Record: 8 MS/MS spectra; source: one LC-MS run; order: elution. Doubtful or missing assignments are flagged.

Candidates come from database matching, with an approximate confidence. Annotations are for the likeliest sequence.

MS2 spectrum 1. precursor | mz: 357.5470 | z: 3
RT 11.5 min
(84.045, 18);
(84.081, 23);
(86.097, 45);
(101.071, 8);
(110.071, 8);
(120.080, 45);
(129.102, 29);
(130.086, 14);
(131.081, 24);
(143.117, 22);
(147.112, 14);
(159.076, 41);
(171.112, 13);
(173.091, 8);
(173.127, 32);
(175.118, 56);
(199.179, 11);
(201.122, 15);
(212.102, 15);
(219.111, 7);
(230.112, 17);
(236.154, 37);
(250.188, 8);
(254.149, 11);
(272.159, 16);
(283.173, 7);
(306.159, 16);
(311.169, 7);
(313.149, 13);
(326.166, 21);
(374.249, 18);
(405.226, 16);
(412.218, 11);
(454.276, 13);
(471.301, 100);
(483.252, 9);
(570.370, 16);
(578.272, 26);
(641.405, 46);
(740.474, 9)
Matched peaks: immonium K-NH3 (84.081), a2 (131.081), internal VA-CO (143.117), b2 (159.076), internal VA (171.112), internal AT (173.091), internal TV-CO (173.127), y1 (175.118), internal TV (201.122), b3-H2O (212.102), b3 (230.112), y4²⁺ (236.154), internal ATV-H2O (254.149), internal ATV (272.159), b4-H2O (313.149), y3 (374.249), b5-H2O (412.218), y4-NH3 (454.276), y4 (471.301), b6-H2O (483.252), y5 (570.370), y6 (641.405), y7 (740.474)
ID: TGATVAVPAKR
P(correct): 99%
PTMs: none | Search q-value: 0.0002 | Measured neutral mass: 1069.619 Da

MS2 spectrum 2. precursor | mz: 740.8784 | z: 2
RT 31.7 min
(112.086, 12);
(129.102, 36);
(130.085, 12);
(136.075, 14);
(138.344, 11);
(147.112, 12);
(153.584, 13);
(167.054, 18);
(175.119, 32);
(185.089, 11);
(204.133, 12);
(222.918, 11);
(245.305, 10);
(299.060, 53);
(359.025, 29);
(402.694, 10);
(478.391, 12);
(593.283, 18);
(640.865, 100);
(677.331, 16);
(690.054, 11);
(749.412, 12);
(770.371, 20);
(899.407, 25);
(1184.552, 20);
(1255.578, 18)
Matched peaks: immonium R-NH3 (112.086), y1 (175.119), y6 (770.371), y7 (899.407), y9 (1184.552)
ID: KPAWVEHDLTER
P(correct): 90%
PTMs: none | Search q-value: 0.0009 | Measured neutral mass: 1479.742 Da

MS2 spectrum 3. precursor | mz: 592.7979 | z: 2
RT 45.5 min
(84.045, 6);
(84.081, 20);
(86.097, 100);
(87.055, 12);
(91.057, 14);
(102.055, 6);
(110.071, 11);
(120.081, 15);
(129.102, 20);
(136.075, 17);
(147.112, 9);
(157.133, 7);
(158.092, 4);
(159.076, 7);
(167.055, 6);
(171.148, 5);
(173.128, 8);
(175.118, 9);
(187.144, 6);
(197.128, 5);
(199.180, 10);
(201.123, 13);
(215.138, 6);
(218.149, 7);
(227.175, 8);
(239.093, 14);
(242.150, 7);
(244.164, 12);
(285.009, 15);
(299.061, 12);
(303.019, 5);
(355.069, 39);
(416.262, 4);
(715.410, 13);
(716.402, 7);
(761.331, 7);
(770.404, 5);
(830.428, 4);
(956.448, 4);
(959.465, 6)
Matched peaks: immonium E-H2O (84.045), immonium K-NH3 (84.081), immonium L/I (86.097), immonium N (87.055), immonium E (102.055), immonium F (120.081), y1-H2O (129.102), immonium Y (136.075), y1 (147.112), b2 (159.076), y2-NH3 (201.123), y2 (218.149), y6 (770.404)
ID: TGNAAYLFEAK
P(correct): 90%
PTMs: none | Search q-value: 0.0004 | Measured neutral mass: 1183.581 Da

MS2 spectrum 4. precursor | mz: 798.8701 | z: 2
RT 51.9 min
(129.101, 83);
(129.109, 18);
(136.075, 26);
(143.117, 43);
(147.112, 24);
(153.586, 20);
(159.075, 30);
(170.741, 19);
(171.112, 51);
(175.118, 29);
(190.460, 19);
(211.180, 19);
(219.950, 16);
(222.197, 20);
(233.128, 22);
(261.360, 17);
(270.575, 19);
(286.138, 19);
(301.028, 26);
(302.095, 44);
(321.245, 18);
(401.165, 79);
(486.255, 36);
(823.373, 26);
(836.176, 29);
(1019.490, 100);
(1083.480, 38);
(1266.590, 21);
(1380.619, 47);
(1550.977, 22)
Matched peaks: y1-H2O (129.101), immonium Y (136.075), a2 (143.117), y1 (147.112), b2 (171.112), b3 (286.138), internal ADD (302.095), b4 (401.165), y9 (823.373), y11-CH4SO (1019.490), y11 (1083.480)
ID: VADDIPYGGGAGM[+15.9949]VMK
P(correct): 55%
Runners-up: VADDIPYGGGAGMVM[+15.9949]K - 35%
Same sequence; the site is what is uncertain.
Measured neutral mass: 1595.726 Da

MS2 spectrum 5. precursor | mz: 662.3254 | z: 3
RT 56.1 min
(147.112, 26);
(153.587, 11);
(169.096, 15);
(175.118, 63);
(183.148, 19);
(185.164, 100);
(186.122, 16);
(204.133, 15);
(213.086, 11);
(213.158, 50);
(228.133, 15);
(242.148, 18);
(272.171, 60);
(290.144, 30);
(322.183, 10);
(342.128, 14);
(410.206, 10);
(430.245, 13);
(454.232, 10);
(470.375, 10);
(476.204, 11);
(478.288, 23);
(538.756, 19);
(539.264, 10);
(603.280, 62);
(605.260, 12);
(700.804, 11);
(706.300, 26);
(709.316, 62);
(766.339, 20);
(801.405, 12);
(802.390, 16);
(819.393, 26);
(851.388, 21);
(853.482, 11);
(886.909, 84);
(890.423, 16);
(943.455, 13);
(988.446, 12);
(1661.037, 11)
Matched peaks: y1 (175.118), a2 (185.164), internal PD (213.086), b2 (213.158), internal LN (228.133), internal LAG (242.148), internal PDE (342.128), y6²⁺ (410.206), y3 (478.288), y9²⁺ (538.756), y10²⁺ (603.280), y12-NH3²⁺ (700.804), y12²⁺ (709.316), y13²⁺ (766.339), y6-H2O (801.405), y6-NH3 (802.390), y15²⁺ (851.388), y16²⁺ (886.909), y17²⁺ (943.455), y8-NH3 (988.446)
ID: VLAGLNPDEAGEPEDFRR
P(correct): 99%
PTMs: none | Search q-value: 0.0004 | Measured neutral mass: 1983.954 Da

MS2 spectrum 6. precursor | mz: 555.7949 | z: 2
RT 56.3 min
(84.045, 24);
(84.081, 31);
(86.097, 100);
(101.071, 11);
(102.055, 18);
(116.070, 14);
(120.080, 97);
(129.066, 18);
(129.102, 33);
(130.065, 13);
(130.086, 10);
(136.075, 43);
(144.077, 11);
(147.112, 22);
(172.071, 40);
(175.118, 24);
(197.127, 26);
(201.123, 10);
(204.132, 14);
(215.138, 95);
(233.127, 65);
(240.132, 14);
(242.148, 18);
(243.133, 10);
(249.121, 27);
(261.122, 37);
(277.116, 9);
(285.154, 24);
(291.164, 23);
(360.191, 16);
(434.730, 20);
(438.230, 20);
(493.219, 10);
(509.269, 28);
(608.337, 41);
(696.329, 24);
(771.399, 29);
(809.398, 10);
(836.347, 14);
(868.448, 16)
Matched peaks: immonium E-H2O (84.045), immonium K-NH3 (84.081), immonium L/I (86.097), a1 (102.055), immonium F (120.080), y1-H2O (129.102), y1-NH3 (130.086), immonium Y (136.075), y1 (147.112), y2 (204.132), a2 (215.138), internal PY-CO (233.127), b2 (243.133), internal PY (261.122), y3 (291.164), internal PYV (360.191), y8²⁺ (434.730), y4 (438.230), y5 (509.269), y6 (608.337), y7 (771.399), y8 (868.448)
ID: EIPYVAFSGK
P(correct): 99%
PTMs: none | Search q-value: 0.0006 | Measured neutral mass: 1109.575 Da

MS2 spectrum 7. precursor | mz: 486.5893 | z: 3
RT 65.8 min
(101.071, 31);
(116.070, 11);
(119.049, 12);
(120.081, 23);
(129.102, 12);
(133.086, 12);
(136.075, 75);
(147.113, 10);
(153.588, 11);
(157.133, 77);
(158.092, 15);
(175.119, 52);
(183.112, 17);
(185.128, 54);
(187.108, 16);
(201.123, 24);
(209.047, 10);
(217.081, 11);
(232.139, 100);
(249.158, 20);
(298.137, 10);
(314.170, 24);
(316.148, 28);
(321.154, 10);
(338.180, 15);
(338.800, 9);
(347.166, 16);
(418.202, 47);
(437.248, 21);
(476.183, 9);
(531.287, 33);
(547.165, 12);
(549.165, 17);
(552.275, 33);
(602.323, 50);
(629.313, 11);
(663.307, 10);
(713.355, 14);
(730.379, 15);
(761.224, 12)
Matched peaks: immonium Q (101.071), a2 (157.133), y1-NH3 (158.092), y1 (175.119), internal VT-H2O (183.112), b2 (185.128), internal VT (201.123), internal TD (217.081), y2 (232.139), internal VTD-H2O (298.137), b3 (314.170), internal VTD (316.148), y3 (347.166), y4 (418.202), y5 (531.287), y6 (602.323), b6 (629.313), y7-NH3 (713.355), y7 (730.379)
ID: ALEVTDVQALADGR
P(correct): 99%
PTMs: none | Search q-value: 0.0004 | Measured neutral mass: 1456.746 Da

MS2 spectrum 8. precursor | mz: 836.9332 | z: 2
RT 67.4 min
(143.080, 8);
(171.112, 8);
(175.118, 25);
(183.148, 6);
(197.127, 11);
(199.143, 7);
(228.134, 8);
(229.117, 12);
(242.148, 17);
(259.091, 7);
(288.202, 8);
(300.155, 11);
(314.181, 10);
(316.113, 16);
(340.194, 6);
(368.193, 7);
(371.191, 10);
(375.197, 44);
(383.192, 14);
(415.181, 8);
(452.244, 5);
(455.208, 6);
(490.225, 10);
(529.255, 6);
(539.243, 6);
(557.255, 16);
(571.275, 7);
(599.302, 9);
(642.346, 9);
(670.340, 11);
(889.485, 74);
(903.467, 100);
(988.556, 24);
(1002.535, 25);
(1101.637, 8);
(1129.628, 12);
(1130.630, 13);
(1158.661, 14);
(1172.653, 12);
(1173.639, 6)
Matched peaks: y1 (175.118), b2 (242.148), b3 (371.191), b5-H2O (539.243), b5 (557.255), y8 (988.556), y11 (1173.639)
ID: LQEEGGATVSRLQER
P(correct): 90%
PTMs: none | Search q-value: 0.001 | Measured neutral mass: 1671.852 Da

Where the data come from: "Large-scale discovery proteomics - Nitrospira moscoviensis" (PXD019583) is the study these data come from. This sample is of Nitrospira moscoviensis origin. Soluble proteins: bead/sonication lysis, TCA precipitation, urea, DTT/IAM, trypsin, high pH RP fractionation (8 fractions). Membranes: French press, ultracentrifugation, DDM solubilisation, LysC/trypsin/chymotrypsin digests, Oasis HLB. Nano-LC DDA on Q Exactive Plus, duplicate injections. The proteins were cleaved with trypsin.